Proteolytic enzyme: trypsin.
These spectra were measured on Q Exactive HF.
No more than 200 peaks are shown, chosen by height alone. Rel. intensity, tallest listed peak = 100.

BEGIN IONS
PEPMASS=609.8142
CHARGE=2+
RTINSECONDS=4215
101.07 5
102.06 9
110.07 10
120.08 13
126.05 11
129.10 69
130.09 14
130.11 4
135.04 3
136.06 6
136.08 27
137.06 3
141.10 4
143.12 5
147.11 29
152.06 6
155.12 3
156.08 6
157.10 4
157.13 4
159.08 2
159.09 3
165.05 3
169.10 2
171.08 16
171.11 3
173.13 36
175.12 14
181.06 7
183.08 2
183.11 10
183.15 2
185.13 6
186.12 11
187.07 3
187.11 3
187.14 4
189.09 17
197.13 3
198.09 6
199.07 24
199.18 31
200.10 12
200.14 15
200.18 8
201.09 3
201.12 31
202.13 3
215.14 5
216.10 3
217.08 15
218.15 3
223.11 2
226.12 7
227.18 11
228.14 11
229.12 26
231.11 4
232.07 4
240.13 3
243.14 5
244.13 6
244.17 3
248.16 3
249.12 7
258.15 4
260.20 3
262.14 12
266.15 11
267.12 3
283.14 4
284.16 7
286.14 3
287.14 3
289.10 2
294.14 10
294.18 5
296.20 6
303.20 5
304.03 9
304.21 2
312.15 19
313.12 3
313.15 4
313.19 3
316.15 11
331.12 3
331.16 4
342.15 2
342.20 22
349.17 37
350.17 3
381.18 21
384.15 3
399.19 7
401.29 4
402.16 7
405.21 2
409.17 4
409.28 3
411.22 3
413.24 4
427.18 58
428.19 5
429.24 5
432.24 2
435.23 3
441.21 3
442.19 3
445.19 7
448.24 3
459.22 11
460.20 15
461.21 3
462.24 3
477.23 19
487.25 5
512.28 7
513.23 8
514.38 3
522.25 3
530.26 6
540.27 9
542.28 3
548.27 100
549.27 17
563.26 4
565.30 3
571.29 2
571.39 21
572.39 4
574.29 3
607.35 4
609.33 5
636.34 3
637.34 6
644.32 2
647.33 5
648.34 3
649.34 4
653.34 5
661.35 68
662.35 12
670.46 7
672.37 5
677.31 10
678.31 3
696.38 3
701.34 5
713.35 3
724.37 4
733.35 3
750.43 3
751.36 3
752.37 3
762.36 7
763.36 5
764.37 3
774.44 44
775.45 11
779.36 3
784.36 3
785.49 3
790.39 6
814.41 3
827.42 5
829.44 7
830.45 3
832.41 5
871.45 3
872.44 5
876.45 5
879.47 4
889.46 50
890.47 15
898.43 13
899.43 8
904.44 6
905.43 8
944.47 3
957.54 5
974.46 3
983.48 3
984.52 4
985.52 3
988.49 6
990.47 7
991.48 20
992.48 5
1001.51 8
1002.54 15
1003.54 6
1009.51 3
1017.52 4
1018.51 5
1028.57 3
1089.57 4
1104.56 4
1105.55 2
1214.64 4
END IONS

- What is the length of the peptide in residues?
  Residues: 11.

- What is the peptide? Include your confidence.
  1) ESLDLIAQSDK (almost certain, 99%)

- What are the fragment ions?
  147.11 is y1 | 262.14 is y2 | 349.17 is y3 | 477.23 is y4 | 548.27 is y5 | 661.35 is y6 | 774.44 is y7 | 889.46 is y8 | 1002.54 is y9 | 1089.57 is y10 | 217.08 is b2 | 445.19 is b4 | 129.10 is y1-H2O | 130.09 is y1-NH3 | 244.13 is y2-H2O | 331.16 is y3-H2O | 459.22 is y4-H2O | 460.20 is y4-NH3 | 871.45 is y8-H2O | 872.44 is y8-NH3 | 199.07 is b2-H2O | 312.15 is b3-H2O | 427.18 is b4-H2O | 540.27 is b5-H2O | 102.06 is a1 | 189.09 is a2 | 157.13 is internal IA-CO | 173.13 is internal SL-CO | 183.11 is internal SL-H2O | 185.13 is internal IA | 198.09 is internal QS-H2O | 199.18 is internal LI-CO | 200.10 is internal AQ | 201.12 is internal SL | 216.10 is internal QS | 227.18 is internal LI | 229.12 is internal LD | 287.14 is internal AQS | 313.19 is internal IAQ | 316.15 is internal SLD | 342.20 is internal LDL | 402.16 is internal AQSD | 413.24 is internal DLIA | 101.07 is imm. Q | 130.11 is y1-H2O M+1 | 200.18 is internal LI-CO M+1 | 202.13 is internal SL M+1 | 350.17 is y3 M+1 | 428.19 is b4-H2O M+1 | 461.21 is y4-NH3 M+1 | 549.27 is y5 M+1 | 662.35 is y6 M+1 | 890.47 is y8 M+1 | 1003.54 is y9 M+1

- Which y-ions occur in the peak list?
  y1, y2, y3, y4, y5, y6, y7, y8, y9 and y10.

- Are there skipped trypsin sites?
  Missed sites: 0.

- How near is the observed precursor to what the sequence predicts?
  Taking 609.8142 as the calculated m/z, the error equals -0.1 ppm.

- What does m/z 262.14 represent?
  The peak at m/z 262.14 is assigned to y2, which represents the last 2 residues (DK), charge 1+.